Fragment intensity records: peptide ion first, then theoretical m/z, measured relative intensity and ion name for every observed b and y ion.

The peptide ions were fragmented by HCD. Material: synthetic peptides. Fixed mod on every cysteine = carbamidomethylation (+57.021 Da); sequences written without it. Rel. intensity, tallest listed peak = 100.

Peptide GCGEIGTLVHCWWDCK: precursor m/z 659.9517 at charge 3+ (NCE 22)
218.059 18 b2
275.081 3 b3
307.143 4 y2
404.123 8 b4
422.170 1 y3
517.208 5 b5
546.213 1 y7++
595.747 2 y8++
652.289 3 y9++
702.813 3 y10++
731.324 39 y11++
787.866 32 y12++
788.361 11 b8
836.356 1 b14++
852.387 11 y13++
880.898 100 y14++
1091.419 2 y7

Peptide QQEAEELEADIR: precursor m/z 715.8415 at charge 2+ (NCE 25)
175.119 15 y1
257.124 30 b2
288.203 100 y2
386.167 11 b3
403.230 22 y3
457.204 5 b4
474.267 47 y4
523.262 2 y9++
586.247 4 b5
587.783 3 y10++
603.310 74 y5
651.812 4 y11++
716.394 78 y6
828.373 2 b7
845.436 77 y7
957.416 1 b8
974.479 57 y8
1045.516 46 y9
1143.480 3 b10
1174.559 46 y10
1302.617 1 y11

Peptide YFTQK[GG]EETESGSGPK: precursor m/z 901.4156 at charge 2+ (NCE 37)
147.113 6 y1
244.166 39 y2
301.187 42 y3
311.139 39 b2
388.219 30 y4
412.187 14 b3
445.241 37 y5
532.273 62 y6
661.315 28 y7
762.363 59 y8
891.405 67 y9
1020.448 100 y10
1262.586 48 y11
1390.645 4 y12

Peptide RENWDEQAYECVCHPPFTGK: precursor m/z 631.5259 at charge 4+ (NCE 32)
147.113 12 y1
204.134 17 y2
286.151 3 b2
293.640 2 b4++
305.182 16 y3
323.682 5 y6++
351.154 9 b5++
392.211 3 y7++
400.194 33 b3
415.675 12 b6++
452.250 3 y4
472.226 6 y8++
479.704 4 b7++
498.888 3 y12+++
515.223 8 b8++
521.761 7 y9++
549.303 13 y5
586.273 35 b4
601.776 38 y10++
646.356 100 y6
666.297 34 y11++
701.300 91 b5
747.829 49 y12++
783.347 40 y13++
830.343 49 b6
847.377 11 y14++
911.898 3 y15++
943.445 17 y8
958.401 23 b7
1029.438 19 b8
1042.514 10 y9
1202.545 9 y10
1331.587 5 y11